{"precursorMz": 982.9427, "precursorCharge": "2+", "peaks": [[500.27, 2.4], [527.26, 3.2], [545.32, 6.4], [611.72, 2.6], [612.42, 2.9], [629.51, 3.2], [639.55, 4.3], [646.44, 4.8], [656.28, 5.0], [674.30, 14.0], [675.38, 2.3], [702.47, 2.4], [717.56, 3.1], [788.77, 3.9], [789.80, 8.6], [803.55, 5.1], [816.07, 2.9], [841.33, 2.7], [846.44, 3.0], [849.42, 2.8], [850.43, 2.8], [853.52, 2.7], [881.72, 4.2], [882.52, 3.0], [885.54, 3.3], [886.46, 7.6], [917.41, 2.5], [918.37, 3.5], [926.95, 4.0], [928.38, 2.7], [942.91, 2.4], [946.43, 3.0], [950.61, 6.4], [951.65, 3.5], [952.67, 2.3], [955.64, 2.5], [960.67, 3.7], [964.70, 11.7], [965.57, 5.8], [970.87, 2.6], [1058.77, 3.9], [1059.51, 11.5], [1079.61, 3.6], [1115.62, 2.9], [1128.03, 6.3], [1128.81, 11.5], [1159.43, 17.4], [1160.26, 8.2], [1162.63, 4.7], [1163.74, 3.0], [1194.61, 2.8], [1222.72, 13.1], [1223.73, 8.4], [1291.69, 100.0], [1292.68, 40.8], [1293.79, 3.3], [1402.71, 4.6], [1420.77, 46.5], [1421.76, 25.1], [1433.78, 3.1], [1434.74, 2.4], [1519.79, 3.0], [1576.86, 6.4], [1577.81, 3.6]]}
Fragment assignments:
| m/z | ion |
|---|---|
| 527.26 | b6-H2O |
| 545.32 | b6 |
| 656.28 | b7-H2O |
| 674.30 | b7 |
| 675.38 | b7 iso1 |
| 702.47 | y6 |
| 803.55 | y7 |
| 846.44 | y15 2+ |
| 886.46 | b9 |
| 950.61 | y8 |
| 951.65 | y8 iso1 |
| 1079.61 | y9 |
| 1162.63 | b11 |
| 1163.74 | b11 iso1 |
| 1194.61 | y10 |
| 1291.69 | y11 |
| 1292.68 | y11 iso1 |
| 1402.71 | y12-H2O |
| 1420.77 | y12 |
| 1421.76 | y12 iso1 |
| 1519.79 | y13 |
| 1576.86 | y14 |
| 1577.81 | y14 iso1 |
Proposed peptides:
  MAADGVEPDEFTEEVVAR (99%)
Modified residues: none
Formula: C83H129N21O32S
Monoisotopic mass: 1963.8833 Da
Backbone bonds with an ion: 10 of 17
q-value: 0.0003
Protein: PROP1-like PPR domain-containing protein (CHLRE_01g048750v5, A8HN88)
Location: 191-208
Observed mass: 1963.871 Da

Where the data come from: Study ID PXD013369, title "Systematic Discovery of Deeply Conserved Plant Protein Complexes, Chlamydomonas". The biological source of the sample is Chlamydomonas reinhardtii. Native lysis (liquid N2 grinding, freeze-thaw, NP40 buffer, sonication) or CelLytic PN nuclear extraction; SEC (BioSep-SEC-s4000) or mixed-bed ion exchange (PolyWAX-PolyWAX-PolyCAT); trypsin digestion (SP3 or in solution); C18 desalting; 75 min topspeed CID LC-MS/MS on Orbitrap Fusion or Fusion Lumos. The sample: run type: fraction series; strain: UTEX 2337 (cell wall-less); material: whole cells; extract: nuclear extract (CelLytic PN kit); method: size exclusion fractionation (BioSep-SEC-s4000), Orbitrap Fusion; fraction: 34. Protein digestion was performed with trypsin. Expect fragment mass errors of up to 0.5 m/z.